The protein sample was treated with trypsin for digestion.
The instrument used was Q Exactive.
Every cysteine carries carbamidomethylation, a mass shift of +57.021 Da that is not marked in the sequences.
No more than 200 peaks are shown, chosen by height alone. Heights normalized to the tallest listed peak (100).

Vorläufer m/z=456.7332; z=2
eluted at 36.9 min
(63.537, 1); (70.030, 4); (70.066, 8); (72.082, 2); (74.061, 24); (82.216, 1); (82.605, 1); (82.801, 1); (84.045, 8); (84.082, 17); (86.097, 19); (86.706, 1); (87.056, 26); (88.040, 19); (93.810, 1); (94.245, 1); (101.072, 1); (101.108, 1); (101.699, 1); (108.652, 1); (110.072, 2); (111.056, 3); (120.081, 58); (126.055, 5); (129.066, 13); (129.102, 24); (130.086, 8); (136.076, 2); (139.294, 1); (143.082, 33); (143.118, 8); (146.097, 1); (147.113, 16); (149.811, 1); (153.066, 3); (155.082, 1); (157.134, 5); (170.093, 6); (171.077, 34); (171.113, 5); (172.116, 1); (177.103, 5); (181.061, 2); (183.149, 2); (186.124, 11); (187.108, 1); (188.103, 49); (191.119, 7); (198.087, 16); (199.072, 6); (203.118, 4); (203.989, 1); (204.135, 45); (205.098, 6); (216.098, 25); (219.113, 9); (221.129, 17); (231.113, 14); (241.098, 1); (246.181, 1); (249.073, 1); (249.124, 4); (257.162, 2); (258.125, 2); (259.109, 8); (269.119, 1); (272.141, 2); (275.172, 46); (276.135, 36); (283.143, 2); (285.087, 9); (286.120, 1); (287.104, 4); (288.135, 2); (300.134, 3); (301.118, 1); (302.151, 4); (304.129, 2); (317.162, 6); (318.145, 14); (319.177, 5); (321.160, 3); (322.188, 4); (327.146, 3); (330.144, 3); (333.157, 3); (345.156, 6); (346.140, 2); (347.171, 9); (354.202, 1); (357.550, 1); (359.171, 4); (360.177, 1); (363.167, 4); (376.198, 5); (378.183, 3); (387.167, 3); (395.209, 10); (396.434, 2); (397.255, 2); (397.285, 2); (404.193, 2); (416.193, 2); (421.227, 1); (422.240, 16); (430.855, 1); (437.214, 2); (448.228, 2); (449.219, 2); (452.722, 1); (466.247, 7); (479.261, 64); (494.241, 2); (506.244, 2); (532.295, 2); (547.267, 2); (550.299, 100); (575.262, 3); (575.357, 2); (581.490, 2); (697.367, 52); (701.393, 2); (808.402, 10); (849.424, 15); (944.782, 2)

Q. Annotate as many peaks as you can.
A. 147.113 [y1 +K], 204.135 [y2 +G], 275.172 [y3 +A], 422.240 [y4 +F], 479.261 [y5 +G], 550.299 [y6 +A], 697.367 [y7 +F], 216.098 [b2 +NT], 363.167 [b3 +F], 129.102 [y1-H2O], 130.086 [y1-NH3], 186.124 [y2-H2O], 187.108 [y2-NH3], 257.162 [y3-H2O], 198.087 [b2-H2O], 199.072 [b2-NH3], 345.156 [b3-H2O], 346.140 [b3-NH3], 416.193 [b4-H2O], 87.056 [a1], 188.103 [a2], 101.072 [internal-AG-CO], 129.066 [internal-AG], 177.103 [internal-GF-CO], 191.119 [internal-FA-CO], 205.098 [internal-GF], 219.113 [internal-FA], 221.129 [internal-TF-CO], 231.113 [internal-TF-H2O], 249.124 [internal-TF], 276.135 [internal-FAG], 333.157 [internal-GFAG], 347.171 [internal-AGFA], 74.061 [imm T], 84.082 [imm K-NH3], 101.108 [imm K], 120.081 [imm F]

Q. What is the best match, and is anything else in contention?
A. NTFAGFAGK (high, 99%)